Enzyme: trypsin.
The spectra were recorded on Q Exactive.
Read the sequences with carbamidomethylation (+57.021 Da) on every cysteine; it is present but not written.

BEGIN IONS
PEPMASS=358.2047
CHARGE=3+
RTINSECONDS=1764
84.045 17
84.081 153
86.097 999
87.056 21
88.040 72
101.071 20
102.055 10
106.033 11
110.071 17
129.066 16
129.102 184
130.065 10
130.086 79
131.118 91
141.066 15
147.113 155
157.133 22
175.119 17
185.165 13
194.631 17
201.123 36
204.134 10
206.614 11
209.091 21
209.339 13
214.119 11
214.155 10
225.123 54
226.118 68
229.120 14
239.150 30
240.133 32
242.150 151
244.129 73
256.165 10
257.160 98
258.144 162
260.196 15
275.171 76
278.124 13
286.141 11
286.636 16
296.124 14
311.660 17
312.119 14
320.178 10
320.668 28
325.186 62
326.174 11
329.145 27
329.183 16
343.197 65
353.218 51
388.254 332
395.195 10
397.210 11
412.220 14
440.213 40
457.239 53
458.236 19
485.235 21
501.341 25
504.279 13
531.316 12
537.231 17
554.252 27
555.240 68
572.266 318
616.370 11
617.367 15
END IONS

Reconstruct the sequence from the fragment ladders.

Precursor record: m/z 358.2047 | charge 3+ | neutral mass 1071.592 Da.

Here is the y series, read from the C-terminus and starting from water plus a proton (19.018):
y1 147.113: +128.095 = K
y2 275.171: +128.058 = Q
y3 388.254: +113.083 = L/I
y4 501.341: +113.087 = L/I
y5 616.370: +115.029 = D
From the last y ion to the intact peptide (MH+): 456.23 = residues not identified by this step

b ladder (N-terminus first), start = proton (1.007):
b2 244.129: +243.122 = a gap (could be D + K, or R + S, in either order)
b3 343.197: +99.068 = V
b4 457.239: +114.042 = N
b5 572.266: +115.027 = D

From these steps alone: {243.122}VNDLLQK. Mass does not tell L from I, so L stands for either.

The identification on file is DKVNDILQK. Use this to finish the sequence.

243.122 = DK (calculated 243.122)
Peptide mass: 1071.592 Da (calculated).

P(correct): 0.99
Marked peaks: Imm-Q-NH3 = 84.045; Imm-K-NH3 = 84.081; Imm-L/I = 86.097; Imm-N = 87.056; a1+ = 88.040; Imm-Q = 101.071; y1-H2O+ = 129.102; y1-NH3+ = 130.086; y1+ = 147.113; y3++ = 194.631; internal VN = 214.119; internal LQ-CO = 214.155; b2-H2O+ = 226.118; b4++ = 229.120; internal LQ = 242.150; b2+ = 244.129; y2-H2O+ = 257.160; y2-NH3+ = 258.144; y2+ = 275.171; b5-NH3++ = 278.124; b5++ = 286.636; b3-H2O+ = 325.186; b3-NH3+ = 326.174; internal VND = 329.145; b3+ = 343.197; y3+ = 388.254; b4-NH3+ = 440.213; b4+ = 457.239; y4+ = 501.341; b5-H2O+ = 554.252; b5-NH3+ = 555.240; b5+ = 572.266; y5+ = 616.370